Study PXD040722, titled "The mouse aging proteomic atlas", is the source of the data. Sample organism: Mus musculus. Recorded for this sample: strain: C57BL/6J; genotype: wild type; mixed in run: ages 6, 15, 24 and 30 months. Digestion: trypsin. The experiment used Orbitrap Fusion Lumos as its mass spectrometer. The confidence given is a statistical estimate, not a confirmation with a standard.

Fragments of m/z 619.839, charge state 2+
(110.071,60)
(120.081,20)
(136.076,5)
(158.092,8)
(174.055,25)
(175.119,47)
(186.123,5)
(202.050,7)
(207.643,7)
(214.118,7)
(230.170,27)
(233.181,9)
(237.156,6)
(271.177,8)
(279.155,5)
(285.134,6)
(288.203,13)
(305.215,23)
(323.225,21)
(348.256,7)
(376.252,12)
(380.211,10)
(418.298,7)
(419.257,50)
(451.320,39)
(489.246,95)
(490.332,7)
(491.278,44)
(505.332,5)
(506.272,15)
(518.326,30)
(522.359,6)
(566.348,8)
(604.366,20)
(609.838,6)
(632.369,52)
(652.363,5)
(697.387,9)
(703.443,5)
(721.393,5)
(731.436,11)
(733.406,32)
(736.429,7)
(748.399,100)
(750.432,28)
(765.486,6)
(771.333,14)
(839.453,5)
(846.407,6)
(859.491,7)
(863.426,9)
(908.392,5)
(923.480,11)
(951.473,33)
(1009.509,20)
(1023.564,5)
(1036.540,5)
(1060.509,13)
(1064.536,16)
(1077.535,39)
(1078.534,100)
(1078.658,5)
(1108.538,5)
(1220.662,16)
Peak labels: 175.119 -> y1; 288.203 -> y2; 506.272 -> y3; 748.399 -> y5; 863.426 -> y6; 376.252 -> b1; 491.278 -> b2; 604.366 -> b3; 733.406 -> b4; 951.473 -> b5; 158.092 -> y1-NH3; 271.177 -> y2-NH3; 489.246 -> y3-NH3; 846.407 -> y6-NH3; 348.256 -> a1; 923.480 -> a5; 305.215 -> whole tag
Proposed peptide: (+304.21)-ADLEW(+31.99)LR, 90%
Modifications: a TMTpro tag on the N-terminus and dioxidation on W5
Elemental formula: C49[13C]7H88N12[15N]2O17
Monoisotopic mass: 1237.6627 Da
Explained intensity: 39%
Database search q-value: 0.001
Protein's organism: Mus musculus